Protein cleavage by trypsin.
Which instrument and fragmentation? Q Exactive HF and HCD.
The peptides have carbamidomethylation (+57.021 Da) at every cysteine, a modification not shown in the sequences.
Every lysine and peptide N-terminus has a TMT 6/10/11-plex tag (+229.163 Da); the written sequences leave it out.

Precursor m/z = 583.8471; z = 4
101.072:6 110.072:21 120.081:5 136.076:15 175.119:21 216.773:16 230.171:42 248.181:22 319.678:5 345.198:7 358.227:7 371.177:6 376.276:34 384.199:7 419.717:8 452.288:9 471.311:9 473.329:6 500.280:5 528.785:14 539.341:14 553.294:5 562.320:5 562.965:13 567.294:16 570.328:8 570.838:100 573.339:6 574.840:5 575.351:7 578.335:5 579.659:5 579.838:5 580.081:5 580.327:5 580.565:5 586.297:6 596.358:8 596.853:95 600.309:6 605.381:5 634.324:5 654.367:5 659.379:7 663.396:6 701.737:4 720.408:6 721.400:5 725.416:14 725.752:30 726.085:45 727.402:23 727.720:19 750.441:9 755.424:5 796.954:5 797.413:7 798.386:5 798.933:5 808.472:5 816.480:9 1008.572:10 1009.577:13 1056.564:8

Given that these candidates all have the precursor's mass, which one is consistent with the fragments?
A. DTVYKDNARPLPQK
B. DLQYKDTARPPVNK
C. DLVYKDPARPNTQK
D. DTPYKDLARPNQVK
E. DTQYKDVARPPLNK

Result: C, DLVYKDPARPNTQK. Counting the matched b and y ions gives 3 for A, 3 for B, 9 for C, 4 for D and 3 for E.

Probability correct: 99%
Fragment matches:
Q immonium 101.072
Y immonium 136.076
cleaved tag 230.171
b1 345.198
y1 376.276
b5^2 539.341
y8-NH3^2 562.320
y8^2 570.838
b6^2 596.853
y3 605.381
y13^3 663.396
b4 720.408
b9-NH3^2 750.441
y5 816.480